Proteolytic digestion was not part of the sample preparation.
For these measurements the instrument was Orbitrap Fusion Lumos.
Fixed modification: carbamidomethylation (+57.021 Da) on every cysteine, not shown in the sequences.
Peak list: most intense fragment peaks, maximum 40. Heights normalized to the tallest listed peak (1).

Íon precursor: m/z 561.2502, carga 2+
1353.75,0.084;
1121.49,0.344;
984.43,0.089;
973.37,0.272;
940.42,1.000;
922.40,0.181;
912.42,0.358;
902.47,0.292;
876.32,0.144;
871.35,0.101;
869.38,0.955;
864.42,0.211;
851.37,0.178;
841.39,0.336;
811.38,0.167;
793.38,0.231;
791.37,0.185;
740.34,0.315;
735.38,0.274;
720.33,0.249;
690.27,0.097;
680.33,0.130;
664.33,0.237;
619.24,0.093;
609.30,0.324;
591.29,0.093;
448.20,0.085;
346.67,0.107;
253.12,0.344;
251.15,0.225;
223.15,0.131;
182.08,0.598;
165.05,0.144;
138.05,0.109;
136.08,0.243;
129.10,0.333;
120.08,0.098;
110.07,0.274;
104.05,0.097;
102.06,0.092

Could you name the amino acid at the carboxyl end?
Tyrosine (Y).

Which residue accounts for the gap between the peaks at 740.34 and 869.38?
That is a gap of 129.04, so it matches glutamate (E) (residue mass 129.04).

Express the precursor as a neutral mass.
1120.486 Da, obtained as 2 × (m/z − 1.00728).

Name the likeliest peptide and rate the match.
#1 HLKDDMEAY [high, 99%]

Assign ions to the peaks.
182.08 [y1] | 253.12 [y2] | 871.35 [y7] | 984.43 [y8] | 251.15 [b2] | 609.30 [b5] | 740.34 [b6] | 869.38 [b7] | 940.42 [b8] | 591.29 [b5-H2O] | 851.37 [b7-H2O] | 922.40 [b8-H2O] | 223.15 [a2] | 841.39 [a7] | 912.42 [a8] | 1121.49 [precursor] | 102.06 [imm E] | 104.05 [imm M] | 110.07 [imm H] | 136.08 [imm Y]